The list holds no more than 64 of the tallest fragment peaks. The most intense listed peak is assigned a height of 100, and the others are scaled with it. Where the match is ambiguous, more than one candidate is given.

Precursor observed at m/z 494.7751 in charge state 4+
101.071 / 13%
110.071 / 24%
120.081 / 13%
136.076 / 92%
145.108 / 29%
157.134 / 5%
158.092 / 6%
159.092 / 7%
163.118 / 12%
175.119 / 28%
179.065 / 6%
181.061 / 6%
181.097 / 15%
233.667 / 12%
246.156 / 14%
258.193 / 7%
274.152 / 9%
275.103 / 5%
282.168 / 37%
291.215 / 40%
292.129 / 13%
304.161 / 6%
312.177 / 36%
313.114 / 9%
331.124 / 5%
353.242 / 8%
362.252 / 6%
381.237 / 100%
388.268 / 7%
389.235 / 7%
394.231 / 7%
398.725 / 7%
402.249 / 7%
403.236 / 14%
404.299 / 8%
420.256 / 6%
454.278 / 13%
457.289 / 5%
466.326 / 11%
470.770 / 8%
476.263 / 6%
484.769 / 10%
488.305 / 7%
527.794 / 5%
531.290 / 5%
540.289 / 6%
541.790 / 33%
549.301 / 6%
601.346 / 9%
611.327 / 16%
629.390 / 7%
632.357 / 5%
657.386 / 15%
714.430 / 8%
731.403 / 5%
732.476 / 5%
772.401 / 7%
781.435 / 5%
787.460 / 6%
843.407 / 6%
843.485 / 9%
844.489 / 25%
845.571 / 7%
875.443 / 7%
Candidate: [iTRAQ4plex]-K[iTRAQ4plex]ATESYNLGIALDHR (secure, 99%)
Modified residues: an iTRAQ 4-plex tag on the N-terminus and an iTRAQ 4-plex tag on K1 | Mass error: -0.9 ppm | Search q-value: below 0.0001 | Source protein: EF-hand calcium-binding domain-containing protein 3 (Efcab3, Q80X60) | Protein positions: 327-341 | Protein's organism: Mus musculus
Peak annotations: 175.119 y1 +R | 312.177 y2 +H | 540.289 y4 +LD | 611.327 y5 +A | 781.435 y7 +GI | 403.236 b5++ | 484.769 b6++ +Y | 541.790 b7++ +N | 158.092 y1-NH3 | 787.460 b5-H2O | 394.231 b5-H2O++ | 110.071 H immonium | 136.076 Y immonium | 145.108 tag ion

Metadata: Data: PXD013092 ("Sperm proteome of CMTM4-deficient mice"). Sample source (organism): Mus musculus. Cleavage enzyme: trypsin. The measurements were made on Q Exactive.